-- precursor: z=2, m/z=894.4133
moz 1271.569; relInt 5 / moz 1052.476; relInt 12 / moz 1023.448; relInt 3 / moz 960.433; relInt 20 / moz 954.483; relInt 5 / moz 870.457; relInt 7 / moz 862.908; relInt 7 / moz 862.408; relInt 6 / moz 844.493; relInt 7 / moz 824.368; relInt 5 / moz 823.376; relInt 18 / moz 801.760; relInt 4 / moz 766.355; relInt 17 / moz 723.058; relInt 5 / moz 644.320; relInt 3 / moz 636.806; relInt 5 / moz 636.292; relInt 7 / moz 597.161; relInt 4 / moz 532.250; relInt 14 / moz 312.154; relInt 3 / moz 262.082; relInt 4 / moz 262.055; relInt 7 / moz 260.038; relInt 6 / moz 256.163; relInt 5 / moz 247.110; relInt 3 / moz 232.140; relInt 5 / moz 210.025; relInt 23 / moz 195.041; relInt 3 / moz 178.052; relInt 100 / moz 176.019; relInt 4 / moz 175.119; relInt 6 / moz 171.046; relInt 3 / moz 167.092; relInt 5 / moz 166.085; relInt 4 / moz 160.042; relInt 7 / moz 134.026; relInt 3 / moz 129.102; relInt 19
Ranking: {"GVVM[Oxidation]NPVDH[Carbamidomethyl]PHGGGEGR": "20%", "GVVM[Oxidation]NPVDHPH[Carbamidomethyl]GGGEGR": "20%"}
The doubt is over which residue is modified.
Annotation, taking the likeliest candidate:
ion	m/z
a2	129.10
y1	175.12
y2	232.14
b3	256.16
int. PVD	312.15
y6	532.25
y12²⁺	636.29
y8	766.36
p-CH4SO²⁺	862.41
p-CH4SO²⁺ iso1	862.91
y9	960.43
y12	1271.57

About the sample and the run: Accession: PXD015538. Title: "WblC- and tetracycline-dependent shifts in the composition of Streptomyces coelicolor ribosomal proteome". The sample under study is from Streptomyces coelicolor A3(2). Sample details: strain: A3(2); material: 70S ribosome fraction; genotype: wild type; treatment: untreated. The enzyme used for digestion was trypsin. For these measurements the instrument was Q Exactive and fragmentation was done by HCD.